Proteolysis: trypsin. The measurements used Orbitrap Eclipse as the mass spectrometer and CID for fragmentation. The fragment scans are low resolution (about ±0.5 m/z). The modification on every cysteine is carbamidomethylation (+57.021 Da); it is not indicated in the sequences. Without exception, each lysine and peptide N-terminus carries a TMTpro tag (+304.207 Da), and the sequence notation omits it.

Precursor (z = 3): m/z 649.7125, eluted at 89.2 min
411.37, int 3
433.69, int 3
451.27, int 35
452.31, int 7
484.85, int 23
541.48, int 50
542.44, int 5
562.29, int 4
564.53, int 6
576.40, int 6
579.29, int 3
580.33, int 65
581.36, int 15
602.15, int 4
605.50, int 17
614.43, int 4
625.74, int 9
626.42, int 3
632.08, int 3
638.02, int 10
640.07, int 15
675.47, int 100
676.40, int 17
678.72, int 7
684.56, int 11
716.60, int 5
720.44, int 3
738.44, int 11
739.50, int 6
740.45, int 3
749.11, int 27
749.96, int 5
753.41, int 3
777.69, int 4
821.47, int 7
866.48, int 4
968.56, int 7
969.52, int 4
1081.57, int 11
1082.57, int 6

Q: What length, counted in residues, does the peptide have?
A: 11 residues long.

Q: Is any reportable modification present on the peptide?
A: No modifications to list.

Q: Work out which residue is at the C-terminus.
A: Residue: lysine (K).

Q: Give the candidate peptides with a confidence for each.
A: LFQQFLQSAEK
Confidence: high, 99%

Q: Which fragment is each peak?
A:
b9-H2O²⁺ or b3-H2O	675.47
y2	580.33
b6²⁺	541.48
y1	451.27
b10²⁺	749.11
b5²⁺	484.85
b7²⁺	605.50
y2+i	581.36
b8-H2O²⁺	640.07
b6	1081.57
y4	738.44
b9²⁺	684.56
b5	968.56
b4	821.47
y1+i	452.31
b6+i	1082.57
y4+i	739.50
y5	866.48
y2-H2O	562.29
b5+i	969.52
y4-H2O	720.44
y5²⁺	433.69

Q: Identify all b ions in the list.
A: b4, b5, b6, b7, b9 and b10.

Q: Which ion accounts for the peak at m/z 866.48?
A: Assignment for m/z 866.48: y5, i.e. the last 5 residues (QSAEK), charge 1+.